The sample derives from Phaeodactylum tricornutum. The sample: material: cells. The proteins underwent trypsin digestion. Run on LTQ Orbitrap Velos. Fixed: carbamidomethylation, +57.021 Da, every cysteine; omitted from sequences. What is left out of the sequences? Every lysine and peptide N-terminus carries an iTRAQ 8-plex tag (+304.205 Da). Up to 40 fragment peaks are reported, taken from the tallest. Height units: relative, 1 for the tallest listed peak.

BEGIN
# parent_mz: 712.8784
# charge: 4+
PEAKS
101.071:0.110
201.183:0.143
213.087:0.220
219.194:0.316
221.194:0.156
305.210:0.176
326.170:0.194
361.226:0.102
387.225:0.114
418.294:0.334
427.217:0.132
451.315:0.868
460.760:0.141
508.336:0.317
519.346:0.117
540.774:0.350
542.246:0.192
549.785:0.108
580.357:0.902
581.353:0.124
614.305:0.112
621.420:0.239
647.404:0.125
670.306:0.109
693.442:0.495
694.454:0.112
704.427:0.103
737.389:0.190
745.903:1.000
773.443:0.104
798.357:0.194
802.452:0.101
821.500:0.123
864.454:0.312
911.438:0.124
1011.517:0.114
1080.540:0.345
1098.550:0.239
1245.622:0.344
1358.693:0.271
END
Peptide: LTQGCFSFLPDLTDQQIEK
Est. probability: 99%
Precursor error: -3.3 ppm
Explained intensity: 72%
Protein match: Multifunctional fusion protein (rbcS, Q9TK51)
Residues: 3-21
Taxon: Phaeodactylum tricornutum
Neutral mass: 2847.484 Da
Order taken from the database: P10-Q15
Marked peaks: [(451.315, "y1"), (580.357, "y2"), (693.442, "y3"), (821.500, "y4"), (745.903, "y10²⁺"), (802.452, "y11²⁺"), (418.294, "b1"), (519.346, "b2"), (647.404, "b3"), (704.427, "b4"), (864.454, "b5"), (1011.517, "b6"), (1098.550, "b7"), (1245.622, "b8"), (1358.693, "b9"), (737.389, "y10-NH3²⁺"), (1080.540, "b7-H2O"), (213.087, "int(PD)"), (326.170, "int(LPD)"), (427.217, "int(PDLT)"), (542.246, "int(PDLTD)"), (670.306, "int(PDLTDQ)"), (101.071, "Q immonium"), (305.210, "tag ion")]